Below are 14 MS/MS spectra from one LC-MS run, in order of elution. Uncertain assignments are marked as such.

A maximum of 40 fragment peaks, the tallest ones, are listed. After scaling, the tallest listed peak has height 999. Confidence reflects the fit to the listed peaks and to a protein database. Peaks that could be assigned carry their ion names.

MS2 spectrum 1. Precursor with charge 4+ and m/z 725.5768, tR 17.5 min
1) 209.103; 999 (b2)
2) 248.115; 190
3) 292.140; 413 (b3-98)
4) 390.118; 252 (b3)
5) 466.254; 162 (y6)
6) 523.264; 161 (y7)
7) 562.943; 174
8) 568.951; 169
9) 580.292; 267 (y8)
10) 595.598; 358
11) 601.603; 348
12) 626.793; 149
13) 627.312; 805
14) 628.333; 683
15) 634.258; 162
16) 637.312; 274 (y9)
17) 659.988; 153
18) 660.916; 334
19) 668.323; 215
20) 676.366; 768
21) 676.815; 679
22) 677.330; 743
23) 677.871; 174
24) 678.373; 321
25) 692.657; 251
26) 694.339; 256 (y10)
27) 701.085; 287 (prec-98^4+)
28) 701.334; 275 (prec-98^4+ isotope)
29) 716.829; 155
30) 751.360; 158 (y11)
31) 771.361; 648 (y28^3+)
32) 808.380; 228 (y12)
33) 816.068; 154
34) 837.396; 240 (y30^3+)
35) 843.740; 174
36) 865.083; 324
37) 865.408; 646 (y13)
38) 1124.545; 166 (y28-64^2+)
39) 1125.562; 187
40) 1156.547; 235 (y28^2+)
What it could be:
  AHT[+79.9663]PTPGIYM[+15.9949]GR[+6.0201]PTHSGGGGGGGGGGGGGGGGR[+6.0201] (90%)
Calculated mass: 2898.2768 Da; Share of listed intensity explained: 42%; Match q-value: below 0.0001; Source protein: Transformer-2 protein homolog alpha (TRA2A, Q13595)

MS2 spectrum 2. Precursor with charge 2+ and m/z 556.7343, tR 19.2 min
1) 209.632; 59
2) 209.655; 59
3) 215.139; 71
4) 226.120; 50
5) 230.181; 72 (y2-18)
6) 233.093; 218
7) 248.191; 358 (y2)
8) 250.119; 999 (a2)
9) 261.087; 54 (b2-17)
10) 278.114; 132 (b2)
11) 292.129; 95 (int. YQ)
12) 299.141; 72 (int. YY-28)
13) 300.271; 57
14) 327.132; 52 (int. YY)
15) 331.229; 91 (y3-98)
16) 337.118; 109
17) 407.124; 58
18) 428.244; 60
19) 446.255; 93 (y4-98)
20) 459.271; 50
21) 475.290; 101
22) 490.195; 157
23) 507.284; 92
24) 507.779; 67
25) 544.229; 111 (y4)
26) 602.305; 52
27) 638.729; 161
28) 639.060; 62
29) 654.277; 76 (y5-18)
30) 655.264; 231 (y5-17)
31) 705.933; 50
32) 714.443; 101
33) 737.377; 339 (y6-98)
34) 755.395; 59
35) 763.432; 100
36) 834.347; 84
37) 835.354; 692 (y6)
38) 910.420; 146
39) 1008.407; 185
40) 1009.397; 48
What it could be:
  NYYQDT[+79.9663]PK[+4.0251] (99%)
Calculated mass: 1111.4525 Da; Share of listed intensity explained: 61%; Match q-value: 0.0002; Source protein: Nucleolar protein 16 (NOP16, Q9Y3C1)

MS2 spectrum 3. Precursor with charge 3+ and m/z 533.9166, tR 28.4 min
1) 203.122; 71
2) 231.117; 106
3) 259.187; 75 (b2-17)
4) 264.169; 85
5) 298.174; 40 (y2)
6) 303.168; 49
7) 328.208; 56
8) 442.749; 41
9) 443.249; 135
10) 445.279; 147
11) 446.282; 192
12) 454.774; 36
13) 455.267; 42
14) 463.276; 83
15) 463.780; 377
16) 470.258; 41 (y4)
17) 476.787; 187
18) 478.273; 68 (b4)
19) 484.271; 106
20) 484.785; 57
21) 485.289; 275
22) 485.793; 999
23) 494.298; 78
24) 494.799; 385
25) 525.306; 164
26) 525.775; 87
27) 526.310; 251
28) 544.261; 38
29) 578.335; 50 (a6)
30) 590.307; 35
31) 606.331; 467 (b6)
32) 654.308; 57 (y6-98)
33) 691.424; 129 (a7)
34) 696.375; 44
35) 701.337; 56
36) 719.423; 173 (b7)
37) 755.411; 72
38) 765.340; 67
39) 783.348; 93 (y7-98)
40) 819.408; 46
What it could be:
  LR[+6.0201]SDAGLES[+79.9663]DTAM[+15.9949]K[+4.0251] (90%)
Calculated mass: 1598.7256 Da; Share of listed intensity explained: 21%; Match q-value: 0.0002; Source protein: Nucleolar RNA helicase 2 (DDX21, Q9NR30)

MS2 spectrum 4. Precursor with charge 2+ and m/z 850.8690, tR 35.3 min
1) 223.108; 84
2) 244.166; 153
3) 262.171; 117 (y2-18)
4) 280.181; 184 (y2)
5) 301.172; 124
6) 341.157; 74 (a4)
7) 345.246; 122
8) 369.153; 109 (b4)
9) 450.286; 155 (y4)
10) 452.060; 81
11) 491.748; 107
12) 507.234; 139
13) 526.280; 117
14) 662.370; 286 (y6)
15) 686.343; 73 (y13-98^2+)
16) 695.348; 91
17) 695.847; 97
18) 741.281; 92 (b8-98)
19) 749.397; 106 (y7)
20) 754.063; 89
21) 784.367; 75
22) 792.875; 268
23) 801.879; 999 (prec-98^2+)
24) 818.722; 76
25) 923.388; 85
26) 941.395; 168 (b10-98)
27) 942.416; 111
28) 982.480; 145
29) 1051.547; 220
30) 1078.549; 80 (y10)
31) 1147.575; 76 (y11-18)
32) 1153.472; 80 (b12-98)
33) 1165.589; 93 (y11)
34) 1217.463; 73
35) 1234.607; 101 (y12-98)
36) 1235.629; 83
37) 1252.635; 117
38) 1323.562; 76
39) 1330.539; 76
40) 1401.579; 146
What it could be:
  SSGHS[+79.9663]SSELSPDAVEK[+4.0251] (70%)
  S[+79.9663]SGHSSSELSPDAVEK[+4.0251] (15%)
  SSGHSS[+79.9663]SELSPDAVEK[+4.0251] (5%)
The fragments leave the site open.
Source protein: Serine/arginine repetitive matrix protein 2 (SRRM2, Q9UQ35)

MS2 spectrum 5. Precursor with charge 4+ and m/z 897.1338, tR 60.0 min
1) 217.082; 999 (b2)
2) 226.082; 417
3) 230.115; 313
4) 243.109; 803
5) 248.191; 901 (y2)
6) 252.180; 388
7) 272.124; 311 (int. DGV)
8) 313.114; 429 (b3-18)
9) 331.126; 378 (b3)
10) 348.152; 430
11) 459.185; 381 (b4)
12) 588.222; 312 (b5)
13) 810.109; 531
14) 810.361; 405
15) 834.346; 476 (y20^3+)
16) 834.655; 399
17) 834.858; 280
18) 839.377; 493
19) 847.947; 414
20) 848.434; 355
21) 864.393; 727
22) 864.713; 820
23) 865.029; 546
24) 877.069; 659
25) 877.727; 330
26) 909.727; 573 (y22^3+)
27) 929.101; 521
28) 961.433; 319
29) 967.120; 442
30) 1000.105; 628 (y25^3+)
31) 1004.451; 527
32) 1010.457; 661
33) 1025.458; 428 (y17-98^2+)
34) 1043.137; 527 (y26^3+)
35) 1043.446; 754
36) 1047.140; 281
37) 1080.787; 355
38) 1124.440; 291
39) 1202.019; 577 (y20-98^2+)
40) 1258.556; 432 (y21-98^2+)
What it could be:
  DTNQEDGVIISEHGEDEMDM[+15.9949]ES[+79.9663]EK[+4.0251]EEEK[+4.0251]PK[+4.0251] (45%)
  DTNQEDGVIISEHGEDEM[+15.9949]DMES[+79.9663]EK[+4.0251]EEEK[+4.0251]PK[+4.0251] (40%)
  other (15%)
The fragments leave the site open.
Source protein: PAX3- and PAX7-binding protein 1 (PAXBP1, Q9Y5B6)

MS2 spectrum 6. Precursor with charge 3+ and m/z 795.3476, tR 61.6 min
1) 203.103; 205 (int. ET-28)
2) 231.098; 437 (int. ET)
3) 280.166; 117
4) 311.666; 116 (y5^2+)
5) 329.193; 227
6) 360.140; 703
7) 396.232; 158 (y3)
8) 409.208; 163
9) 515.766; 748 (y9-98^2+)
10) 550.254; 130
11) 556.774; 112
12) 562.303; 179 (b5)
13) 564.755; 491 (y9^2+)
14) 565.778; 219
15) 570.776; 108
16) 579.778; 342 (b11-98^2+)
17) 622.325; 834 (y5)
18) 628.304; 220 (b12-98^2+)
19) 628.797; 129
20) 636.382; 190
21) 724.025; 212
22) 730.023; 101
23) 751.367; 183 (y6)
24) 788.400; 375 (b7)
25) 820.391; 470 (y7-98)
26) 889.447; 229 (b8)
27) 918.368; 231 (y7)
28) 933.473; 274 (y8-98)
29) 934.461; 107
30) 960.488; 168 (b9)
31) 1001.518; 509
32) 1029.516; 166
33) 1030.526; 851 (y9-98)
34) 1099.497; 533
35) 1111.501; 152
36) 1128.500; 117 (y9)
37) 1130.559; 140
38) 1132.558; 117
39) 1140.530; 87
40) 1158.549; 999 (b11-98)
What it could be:
  DGLR[+6.0201]NPETAS[+79.9663]EPLS[+79.9663]EPESQR[+6.0201] (98%)
Calculated mass: 2383.0133 Da; Share of listed intensity explained: 64%; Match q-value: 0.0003; Source protein: Mitoguardin 2 (MIGA2, Q7L4E1)

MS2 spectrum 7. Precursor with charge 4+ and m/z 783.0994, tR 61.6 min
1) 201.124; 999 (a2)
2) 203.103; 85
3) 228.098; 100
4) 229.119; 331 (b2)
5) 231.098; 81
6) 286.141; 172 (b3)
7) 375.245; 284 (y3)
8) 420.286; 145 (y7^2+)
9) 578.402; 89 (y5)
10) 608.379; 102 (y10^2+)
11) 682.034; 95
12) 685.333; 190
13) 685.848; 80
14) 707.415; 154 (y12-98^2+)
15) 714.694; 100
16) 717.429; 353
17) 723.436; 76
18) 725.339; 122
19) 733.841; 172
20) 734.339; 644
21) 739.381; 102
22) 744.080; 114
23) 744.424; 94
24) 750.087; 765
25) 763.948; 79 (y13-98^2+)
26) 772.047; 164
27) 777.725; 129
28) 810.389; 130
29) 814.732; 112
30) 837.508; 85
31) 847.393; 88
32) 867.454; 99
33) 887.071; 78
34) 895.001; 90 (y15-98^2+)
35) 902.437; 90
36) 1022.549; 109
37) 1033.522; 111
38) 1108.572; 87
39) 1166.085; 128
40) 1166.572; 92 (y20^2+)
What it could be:
  DLGS[+79.9663]TEDGDGTDDFLT[+79.9663]DK[+4.0251]EDEK[+4.0251]AK[+4.0251]PPR[+6.0201] (50%)
  DLGST[+79.9663]EDGDGTDDFLT[+79.9663]DK[+4.0251]EDEK[+4.0251]AK[+4.0251]PPR[+6.0201] (25%)
  DLGSTEDGDGT[+79.9663]DDFLT[+79.9663]DK[+4.0251]EDEK[+4.0251]AK[+4.0251]PPR[+6.0201] (15%)
The fragments leave the site open.
Source protein: Surfeit locus protein 2 (SURF2, Q15527)

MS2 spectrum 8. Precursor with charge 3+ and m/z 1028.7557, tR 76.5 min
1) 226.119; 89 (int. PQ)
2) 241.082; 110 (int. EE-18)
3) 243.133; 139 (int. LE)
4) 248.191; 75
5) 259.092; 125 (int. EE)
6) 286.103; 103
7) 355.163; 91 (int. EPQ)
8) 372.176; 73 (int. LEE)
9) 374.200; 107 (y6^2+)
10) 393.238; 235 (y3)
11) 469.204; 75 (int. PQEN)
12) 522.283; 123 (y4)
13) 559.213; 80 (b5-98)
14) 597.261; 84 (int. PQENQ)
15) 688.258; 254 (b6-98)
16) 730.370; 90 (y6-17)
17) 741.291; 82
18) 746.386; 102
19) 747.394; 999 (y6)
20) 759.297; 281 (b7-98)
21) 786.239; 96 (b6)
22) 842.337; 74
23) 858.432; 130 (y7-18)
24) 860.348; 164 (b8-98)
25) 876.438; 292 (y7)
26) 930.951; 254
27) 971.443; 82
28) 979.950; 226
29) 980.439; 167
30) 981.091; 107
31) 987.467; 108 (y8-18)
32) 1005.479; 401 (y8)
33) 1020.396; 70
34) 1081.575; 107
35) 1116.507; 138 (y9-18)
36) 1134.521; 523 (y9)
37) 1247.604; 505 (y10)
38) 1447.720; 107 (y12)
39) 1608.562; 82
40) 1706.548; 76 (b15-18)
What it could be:
  SIS[+79.9663]C[+57.0215]EEATC[+57.0215]SDTSESILEEEPQENQK[+4.0251] (50%)
  S[+79.9663]ISC[+57.0215]EEATC[+57.0215]SDTSESILEEEPQENQK[+4.0251] (45%)
The fragments leave the site open.
Source protein: Unconventional prefoldin RPB5 interactor 1 (URI1, O94763)

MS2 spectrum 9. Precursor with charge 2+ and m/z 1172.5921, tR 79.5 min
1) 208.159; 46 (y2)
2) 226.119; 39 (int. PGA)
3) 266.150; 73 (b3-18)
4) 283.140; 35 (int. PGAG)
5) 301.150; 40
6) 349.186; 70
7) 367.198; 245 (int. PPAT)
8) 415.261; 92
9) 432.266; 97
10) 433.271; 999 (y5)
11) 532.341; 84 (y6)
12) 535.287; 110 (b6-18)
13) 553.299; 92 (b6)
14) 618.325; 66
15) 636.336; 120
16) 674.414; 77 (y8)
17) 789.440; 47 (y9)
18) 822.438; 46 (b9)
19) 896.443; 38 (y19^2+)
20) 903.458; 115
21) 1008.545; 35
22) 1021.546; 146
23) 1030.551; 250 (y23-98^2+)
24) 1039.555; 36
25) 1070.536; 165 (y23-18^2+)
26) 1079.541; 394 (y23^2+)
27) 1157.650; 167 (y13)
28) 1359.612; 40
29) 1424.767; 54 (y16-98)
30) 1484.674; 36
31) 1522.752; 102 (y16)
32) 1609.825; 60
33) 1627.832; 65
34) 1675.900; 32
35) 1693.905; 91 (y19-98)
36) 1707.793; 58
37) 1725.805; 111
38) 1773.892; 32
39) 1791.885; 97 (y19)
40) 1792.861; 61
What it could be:
  SVPPATPATPTS[+79.9663]PATVDAAVPGAGK[+4.0251] (80%)
  SVPPATPATPT[+79.9663]SPATVDAAVPGAGK[+4.0251] (5%)
The fragments leave the site open.
Source protein: Phostensin (PPP1R18, Q6NYC8)

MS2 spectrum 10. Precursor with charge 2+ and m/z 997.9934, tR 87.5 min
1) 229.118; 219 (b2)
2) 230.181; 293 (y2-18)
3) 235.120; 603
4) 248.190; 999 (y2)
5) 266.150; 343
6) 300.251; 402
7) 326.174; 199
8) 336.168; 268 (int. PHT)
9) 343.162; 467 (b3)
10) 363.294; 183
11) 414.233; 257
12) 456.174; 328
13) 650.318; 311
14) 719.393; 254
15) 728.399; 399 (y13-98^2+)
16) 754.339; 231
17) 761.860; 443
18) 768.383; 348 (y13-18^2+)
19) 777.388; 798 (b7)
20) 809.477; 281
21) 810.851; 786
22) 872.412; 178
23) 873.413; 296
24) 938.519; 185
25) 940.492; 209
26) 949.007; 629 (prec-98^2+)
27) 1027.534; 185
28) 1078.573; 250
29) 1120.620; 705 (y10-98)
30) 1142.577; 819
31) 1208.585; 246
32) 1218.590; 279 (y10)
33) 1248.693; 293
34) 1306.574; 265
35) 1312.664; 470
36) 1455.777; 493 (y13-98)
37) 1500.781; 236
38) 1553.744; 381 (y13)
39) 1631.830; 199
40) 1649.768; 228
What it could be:
  LDNVPHTPSSYIET[+79.9663]LPK[+4.0251] (40%)
  LDNVPHTPSS[+79.9663]YIETLPK[+4.0251] (25%)
  LDNVPHTPS[+79.9663]SYIETLPK[+4.0251] (20%)
  other (15%)
The fragments leave the site open.
Source protein: Nucleosome assembly protein 1-like 4 (NAP1L4, Q99733)

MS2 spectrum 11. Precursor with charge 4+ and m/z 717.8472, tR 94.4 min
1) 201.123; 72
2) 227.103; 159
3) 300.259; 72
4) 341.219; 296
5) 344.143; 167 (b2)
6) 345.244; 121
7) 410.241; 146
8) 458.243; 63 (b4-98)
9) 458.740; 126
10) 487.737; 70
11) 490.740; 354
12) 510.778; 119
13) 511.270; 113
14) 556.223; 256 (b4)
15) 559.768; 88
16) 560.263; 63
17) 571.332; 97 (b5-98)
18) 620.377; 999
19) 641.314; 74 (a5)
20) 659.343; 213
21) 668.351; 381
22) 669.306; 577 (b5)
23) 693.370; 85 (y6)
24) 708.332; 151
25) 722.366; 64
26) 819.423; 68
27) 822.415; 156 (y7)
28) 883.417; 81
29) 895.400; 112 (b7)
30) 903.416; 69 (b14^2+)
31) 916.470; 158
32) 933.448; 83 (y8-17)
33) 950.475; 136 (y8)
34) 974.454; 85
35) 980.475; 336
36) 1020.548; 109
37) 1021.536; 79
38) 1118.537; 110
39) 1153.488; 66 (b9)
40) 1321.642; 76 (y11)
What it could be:
  R[+6.0201]T[+79.9663]PDLPEEEYVK[+4.0251]EEIQENEEAVK[+4.0251] (90%)
Calculated mass: 2867.3661 Da; Share of listed intensity explained: 30%; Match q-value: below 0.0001; Source protein: Telomeric repeat-binding factor 2-interacting protein 1 (TERF2IP, Q9NYB0)

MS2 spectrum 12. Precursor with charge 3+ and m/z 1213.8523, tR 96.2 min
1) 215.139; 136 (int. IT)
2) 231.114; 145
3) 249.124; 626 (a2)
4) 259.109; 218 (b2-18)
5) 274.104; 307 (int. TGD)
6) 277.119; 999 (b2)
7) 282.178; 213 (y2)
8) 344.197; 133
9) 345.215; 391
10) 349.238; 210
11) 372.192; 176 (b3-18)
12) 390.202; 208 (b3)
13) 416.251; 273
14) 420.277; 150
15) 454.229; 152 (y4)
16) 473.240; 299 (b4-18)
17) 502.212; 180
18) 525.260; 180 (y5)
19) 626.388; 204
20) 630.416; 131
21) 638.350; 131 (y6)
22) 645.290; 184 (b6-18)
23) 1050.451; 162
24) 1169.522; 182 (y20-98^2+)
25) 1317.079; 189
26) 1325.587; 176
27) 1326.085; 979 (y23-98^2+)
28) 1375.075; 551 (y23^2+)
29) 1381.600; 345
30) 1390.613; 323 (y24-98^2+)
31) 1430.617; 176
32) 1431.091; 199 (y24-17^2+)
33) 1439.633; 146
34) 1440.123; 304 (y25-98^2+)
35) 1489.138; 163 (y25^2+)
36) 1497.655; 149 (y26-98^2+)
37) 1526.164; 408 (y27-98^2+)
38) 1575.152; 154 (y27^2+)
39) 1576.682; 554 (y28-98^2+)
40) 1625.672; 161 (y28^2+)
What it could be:
  EFITGDVEPTDAESEWHS[+79.9663]ENEEEEK[+4.0251]LAGDMK[+4.0251] (55%)
  EFITGDVEPTDAES[+79.9663]EWHSENEEEEK[+4.0251]LAGDMK[+4.0251] (35%)
The fragments leave the site open.
Source protein: Nucleosome assembly protein 1-like 4 (NAP1L4, Q99733)

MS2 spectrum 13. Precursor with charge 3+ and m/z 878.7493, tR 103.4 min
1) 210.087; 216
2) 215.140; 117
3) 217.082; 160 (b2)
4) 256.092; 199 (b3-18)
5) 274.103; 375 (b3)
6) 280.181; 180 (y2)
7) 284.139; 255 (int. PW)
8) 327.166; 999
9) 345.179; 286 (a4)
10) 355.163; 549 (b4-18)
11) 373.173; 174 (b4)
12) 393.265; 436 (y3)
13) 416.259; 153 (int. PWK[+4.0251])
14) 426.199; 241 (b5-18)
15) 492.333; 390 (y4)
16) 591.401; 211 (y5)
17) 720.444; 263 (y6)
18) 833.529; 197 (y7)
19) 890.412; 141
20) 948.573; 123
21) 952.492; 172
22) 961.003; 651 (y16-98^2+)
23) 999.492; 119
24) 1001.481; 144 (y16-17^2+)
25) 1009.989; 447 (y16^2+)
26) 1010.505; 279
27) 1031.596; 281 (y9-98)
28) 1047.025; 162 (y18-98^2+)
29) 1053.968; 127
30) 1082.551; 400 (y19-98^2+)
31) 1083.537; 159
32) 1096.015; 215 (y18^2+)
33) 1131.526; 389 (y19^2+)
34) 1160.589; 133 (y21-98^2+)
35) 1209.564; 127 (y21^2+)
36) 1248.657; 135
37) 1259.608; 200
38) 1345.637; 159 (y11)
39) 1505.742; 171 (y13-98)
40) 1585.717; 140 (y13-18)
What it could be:
  ESGVAGDPWK[+4.0251]EETDT[+79.9663]DLEVVLEK[+4.0251] (90%)
  ESGVAGDPWK[+4.0251]EET[+79.9663]DTDLEVVLEK[+4.0251] (10%)
The fragments leave the site open.
Calculated mass: 2633.2237 Da; Share of listed intensity explained: 73%; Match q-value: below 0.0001; Source protein: Lysine-rich nucleolar protein 1 (KNOP1, Q1ED39)

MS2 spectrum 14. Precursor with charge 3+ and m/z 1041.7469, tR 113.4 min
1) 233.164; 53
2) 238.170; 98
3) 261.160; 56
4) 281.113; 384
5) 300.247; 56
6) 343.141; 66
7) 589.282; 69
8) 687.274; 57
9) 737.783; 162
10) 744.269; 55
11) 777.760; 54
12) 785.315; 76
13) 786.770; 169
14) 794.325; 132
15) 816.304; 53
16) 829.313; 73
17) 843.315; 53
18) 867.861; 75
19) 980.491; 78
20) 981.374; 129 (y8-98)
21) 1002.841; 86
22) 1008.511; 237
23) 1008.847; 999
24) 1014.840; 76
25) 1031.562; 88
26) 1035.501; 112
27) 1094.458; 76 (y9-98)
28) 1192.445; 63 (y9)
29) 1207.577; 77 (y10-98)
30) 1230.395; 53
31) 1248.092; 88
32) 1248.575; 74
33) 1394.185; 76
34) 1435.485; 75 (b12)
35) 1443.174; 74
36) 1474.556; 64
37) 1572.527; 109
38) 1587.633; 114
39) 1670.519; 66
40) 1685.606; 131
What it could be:
  SEEEEEEDEDVDLAQALLDS[+79.9663]EEENDR[+6.0201] (60%)
  other (40%)

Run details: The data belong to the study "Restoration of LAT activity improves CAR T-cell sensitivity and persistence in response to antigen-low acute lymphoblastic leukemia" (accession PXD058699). This sample is of Homo sapiens origin. The digest was prepared with trypsin. Mass spectrometer: Q Exactive HF-X. Fragmentation method: HCD.